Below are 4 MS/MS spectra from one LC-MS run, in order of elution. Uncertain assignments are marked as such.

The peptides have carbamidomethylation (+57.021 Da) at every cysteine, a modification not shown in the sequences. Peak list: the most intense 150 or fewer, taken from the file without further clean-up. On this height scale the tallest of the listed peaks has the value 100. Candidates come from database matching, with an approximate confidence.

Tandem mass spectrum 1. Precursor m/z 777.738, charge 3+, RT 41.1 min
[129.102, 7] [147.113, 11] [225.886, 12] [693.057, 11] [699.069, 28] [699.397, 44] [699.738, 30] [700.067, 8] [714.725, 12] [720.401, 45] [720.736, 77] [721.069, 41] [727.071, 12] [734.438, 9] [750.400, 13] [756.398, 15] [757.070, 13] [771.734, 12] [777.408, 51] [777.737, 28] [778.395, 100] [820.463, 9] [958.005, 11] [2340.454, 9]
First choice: no confident match

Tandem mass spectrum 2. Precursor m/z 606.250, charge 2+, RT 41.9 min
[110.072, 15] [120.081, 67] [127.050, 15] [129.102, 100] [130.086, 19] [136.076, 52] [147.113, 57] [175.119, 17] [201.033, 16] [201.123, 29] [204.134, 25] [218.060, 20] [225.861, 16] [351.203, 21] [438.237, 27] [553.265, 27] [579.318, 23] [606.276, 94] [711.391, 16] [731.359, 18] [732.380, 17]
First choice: unknown

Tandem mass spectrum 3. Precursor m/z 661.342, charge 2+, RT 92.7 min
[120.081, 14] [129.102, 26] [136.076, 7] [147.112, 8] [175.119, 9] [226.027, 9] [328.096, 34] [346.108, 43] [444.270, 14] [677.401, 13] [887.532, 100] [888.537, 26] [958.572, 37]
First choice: ESM(ox)APLLEFLR (90%)
Matched intensity: 75%; Bond coverage: 4 of 10; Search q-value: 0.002
Fragment annotation:
175.119,y1
677.401,y5
887.532,y7
444.270,y7^2
958.572,y8
346.108,b3-H2O
120.081,immonium F
888.537,y7 iso1

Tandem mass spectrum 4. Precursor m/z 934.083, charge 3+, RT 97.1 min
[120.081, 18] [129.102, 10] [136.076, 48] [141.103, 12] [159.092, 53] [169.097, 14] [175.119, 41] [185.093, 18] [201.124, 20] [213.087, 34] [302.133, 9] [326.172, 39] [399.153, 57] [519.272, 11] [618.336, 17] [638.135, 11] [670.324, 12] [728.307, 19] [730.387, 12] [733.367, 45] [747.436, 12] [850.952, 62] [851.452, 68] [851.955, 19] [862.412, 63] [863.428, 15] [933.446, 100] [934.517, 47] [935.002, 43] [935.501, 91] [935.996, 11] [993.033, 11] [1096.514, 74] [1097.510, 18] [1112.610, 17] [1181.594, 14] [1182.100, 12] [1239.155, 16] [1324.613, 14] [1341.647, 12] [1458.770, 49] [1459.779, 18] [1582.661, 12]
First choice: unidentified

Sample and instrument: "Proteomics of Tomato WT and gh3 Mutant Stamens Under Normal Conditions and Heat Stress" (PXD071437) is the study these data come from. Biological source: Solanum lycopersicum. Conditions of this sample: strain: Micro-Tom; material: stamens from 10 mm floral buds. Proteins were proteolysed with trypsin. Measurements were performed with Q Exactive as the instrument.